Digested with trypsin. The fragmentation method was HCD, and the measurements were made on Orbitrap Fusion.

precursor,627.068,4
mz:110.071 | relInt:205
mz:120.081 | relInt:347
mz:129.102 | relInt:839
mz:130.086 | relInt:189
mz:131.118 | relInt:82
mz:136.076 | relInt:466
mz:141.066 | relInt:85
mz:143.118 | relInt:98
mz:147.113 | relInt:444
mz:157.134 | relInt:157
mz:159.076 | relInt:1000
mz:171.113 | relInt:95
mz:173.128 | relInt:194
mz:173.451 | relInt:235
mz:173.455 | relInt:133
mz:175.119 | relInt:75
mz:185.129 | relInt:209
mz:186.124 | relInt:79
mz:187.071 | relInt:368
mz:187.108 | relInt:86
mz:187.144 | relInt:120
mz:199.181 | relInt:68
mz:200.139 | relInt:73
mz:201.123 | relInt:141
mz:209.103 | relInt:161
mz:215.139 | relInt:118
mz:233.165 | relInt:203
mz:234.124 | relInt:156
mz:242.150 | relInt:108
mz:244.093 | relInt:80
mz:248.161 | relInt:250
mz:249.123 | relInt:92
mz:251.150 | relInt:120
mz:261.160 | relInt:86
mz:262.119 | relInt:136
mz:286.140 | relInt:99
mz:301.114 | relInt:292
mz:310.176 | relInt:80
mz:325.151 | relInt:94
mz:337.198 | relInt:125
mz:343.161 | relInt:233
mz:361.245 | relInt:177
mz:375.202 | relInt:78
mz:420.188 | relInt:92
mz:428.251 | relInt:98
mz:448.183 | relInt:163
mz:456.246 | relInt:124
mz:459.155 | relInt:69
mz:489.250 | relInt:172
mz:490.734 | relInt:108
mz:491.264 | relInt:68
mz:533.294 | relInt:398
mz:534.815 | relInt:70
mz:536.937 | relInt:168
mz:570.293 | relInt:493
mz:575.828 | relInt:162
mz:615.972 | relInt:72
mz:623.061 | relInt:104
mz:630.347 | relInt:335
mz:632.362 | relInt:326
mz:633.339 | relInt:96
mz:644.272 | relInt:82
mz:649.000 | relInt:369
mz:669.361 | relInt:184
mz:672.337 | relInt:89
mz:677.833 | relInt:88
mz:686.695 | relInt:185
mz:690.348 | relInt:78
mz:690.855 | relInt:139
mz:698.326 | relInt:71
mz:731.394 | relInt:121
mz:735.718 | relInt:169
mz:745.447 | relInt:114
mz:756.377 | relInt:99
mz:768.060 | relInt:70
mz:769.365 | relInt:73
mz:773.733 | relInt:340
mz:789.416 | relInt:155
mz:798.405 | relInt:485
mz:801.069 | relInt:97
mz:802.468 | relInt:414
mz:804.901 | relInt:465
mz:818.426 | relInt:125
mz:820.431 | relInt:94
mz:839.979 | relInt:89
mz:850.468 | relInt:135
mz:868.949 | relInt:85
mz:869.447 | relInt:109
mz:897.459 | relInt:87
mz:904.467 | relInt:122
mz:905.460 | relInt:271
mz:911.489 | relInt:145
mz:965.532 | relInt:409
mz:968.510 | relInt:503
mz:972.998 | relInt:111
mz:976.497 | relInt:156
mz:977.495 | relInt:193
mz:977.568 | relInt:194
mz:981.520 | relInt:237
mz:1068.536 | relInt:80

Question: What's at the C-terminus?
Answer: Lysine, symbol K.

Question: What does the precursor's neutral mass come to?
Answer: 2504.243 Da; that is (m/z − 1.00728) times 4.

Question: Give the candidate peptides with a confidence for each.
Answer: DANFIHAKPMDDGKYGLVGDITK - 99%

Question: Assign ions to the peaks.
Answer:
a2: 159.076
y1-H2O: 129.102
Y immonium: 136.076
y15++: 804.901
y1: 147.113
y8: 802.468
y9: 965.532
y5: 533.294
y18+++: 649.000
b2: 187.071
F immonium: 120.081
y21+++: 773.733
y6: 632.362
b3: 301.114
y2: 248.161
H immonium: 110.071
internal FI-CO: 233.165
y1-NH3: 130.086
y19+++: 686.695
y3: 361.245
b9-NH3++: 489.250
y20+++: 735.718
y15+++: 536.937
b4: 448.183
y11++: 575.828
internal HA: 209.103
internal NF-CO: 234.124
b9-H2O: 976.497
y13++: 690.855
internal NF: 262.119
internal HAK: 337.198
y17++: 904.467
internal IH: 251.150
internal IT-CO: 187.144
internal IT: 215.139
y7: 745.447
y18++: 972.998
y16++ isotope: 869.447
y14++: 756.377
internal GL-CO: 143.118
y12++: 633.339
internal GL: 171.113
a4: 420.188
b8: 897.459
internal FI: 261.160
y16++: 868.949
internal PMDDGK: 644.272
internal GK: 186.124
internal NFI: 375.202
internal AK: 200.139
b7: 769.365
b6: 698.326
internal PMDD: 459.155
Further peaks fit a co-eluting peptide: GDLGIEVPYYK [z=2] - b3 286.140, y2 310.176, b4 343.161, b5 456.246, y4 570.293, y5 669.361, y6 798.405, y7 911.489, y8 968.510